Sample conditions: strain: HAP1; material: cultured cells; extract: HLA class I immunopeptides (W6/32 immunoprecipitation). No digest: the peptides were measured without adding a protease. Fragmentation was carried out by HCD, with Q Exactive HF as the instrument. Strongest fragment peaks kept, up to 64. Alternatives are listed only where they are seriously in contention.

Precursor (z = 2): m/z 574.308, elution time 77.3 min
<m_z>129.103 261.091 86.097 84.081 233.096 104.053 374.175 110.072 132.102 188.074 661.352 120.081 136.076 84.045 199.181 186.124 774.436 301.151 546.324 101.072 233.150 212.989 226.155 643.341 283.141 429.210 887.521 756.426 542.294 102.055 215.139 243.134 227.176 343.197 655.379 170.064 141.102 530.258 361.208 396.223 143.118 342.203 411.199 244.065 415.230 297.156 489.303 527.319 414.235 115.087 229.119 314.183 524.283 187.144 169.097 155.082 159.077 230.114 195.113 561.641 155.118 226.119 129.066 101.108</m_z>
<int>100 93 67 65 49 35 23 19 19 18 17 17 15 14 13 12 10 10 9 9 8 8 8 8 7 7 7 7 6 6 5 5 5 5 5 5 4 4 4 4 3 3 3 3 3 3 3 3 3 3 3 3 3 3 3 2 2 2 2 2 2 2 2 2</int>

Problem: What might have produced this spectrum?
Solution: MELLDGKQTL - almost certain, 99%

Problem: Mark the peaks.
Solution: 84.045 -> Imm-E-H2O, 84.081 -> Imm-K-NH3, 86.097 -> Imm-L/I, 101.072 -> Imm-Q, 101.108 -> Imm-K, 102.055 -> Imm-E, 104.053 -> Imm-M, 132.102 -> y1, 186.124 -> int(GK), 199.181 -> int(LL-CO), 215.139 -> y2-H2O, 227.176 -> int(LL), 229.119 -> int(LD), 230.114 -> int(QT), 233.096 -> a2, 233.150 -> y2, 243.134 -> int(EL), 261.091 -> b2, 301.151 -> int(DGK), 314.183 -> int(GKQ), 342.203 -> int(LLD), 343.197 -> y3-H2O, 361.208 -> y3, 374.175 -> b3, 414.235 -> int(LDGK), 415.230 -> int(GKQT), 429.210 -> int(DGKQ), 489.303 -> y4, 546.324 -> y5, 643.341 -> y6-H2O, 661.352 -> y6, 756.426 -> y7-H2O, 774.436 -> y7, 887.521 -> y8